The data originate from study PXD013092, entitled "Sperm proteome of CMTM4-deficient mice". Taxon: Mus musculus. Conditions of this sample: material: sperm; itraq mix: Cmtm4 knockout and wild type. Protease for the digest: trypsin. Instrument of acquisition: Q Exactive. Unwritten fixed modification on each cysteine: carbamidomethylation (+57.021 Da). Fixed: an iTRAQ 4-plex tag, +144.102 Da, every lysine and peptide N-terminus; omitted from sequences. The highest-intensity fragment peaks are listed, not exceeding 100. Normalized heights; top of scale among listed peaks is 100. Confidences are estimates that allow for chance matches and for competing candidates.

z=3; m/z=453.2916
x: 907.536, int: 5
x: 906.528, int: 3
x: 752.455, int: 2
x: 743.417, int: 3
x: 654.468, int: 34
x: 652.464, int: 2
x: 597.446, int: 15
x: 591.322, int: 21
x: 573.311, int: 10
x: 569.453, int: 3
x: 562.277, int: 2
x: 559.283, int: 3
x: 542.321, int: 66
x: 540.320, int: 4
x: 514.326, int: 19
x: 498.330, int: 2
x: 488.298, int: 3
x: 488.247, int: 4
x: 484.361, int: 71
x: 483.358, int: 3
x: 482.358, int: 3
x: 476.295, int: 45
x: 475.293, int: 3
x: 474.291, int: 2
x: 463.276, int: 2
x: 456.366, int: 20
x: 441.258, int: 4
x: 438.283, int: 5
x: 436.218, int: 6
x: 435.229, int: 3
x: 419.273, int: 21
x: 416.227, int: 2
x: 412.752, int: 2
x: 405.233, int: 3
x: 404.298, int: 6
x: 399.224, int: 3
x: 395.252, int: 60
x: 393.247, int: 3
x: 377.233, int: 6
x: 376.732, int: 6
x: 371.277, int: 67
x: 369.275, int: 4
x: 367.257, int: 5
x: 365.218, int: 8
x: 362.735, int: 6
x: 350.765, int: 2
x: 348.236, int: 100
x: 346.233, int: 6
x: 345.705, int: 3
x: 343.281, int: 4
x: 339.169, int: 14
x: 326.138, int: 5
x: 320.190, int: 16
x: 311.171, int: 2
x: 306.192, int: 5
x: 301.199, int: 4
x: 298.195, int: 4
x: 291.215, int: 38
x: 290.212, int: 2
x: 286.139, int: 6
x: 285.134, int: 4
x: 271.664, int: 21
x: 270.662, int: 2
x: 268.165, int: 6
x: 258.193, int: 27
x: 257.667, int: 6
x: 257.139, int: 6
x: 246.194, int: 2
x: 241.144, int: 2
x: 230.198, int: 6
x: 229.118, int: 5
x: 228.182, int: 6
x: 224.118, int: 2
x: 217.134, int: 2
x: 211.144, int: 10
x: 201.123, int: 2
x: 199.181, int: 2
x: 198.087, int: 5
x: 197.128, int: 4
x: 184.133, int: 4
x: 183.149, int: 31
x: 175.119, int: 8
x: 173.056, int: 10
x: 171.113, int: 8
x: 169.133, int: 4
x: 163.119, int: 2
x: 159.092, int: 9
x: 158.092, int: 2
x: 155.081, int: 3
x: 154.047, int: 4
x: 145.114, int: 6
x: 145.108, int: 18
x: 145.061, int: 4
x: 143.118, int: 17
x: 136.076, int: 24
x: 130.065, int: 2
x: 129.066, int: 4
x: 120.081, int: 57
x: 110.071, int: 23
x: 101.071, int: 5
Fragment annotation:
291.215 → y(1)
348.236 → y(2)
419.273 → y(3)
476.295 → y(4)
591.322 → y(5)
258.193 → b(1)
371.277 → b(2)
484.361 → b(3)
597.446 → b(4)
654.468 → b(5)
573.311 → y(5)-H2O
743.417 → y(7)-H2O
230.198 → a(1)
343.281 → a(2)
456.366 → a(3)
569.453 → a(4)
101.071 → int. GA-CO
129.066 → int. GA
143.118 → int. LG-CO
145.061 → int. DG-CO
171.113 → int. LG
173.056 → int. DG
201.123 → int. LD-CO
229.118 → int. LD
286.139 → int. GLD
399.224 → int. LGLD
145.108 → tag ion
Peptide: ILILGLDGAGK (99%)
Formula: C57[13C]6H112N14[15N]2O16; Calculated monoisotopic mass: 1356.8584 Da; Error: -4.0 ppm; Intensity explained: 49%; Bond coverage: 10 of 10; Protein: ADP-ribosylation factor-like protein 1 (Arl1, P61211); Location: 20-30; Species: Mus musculus; Stretches of unproven order: none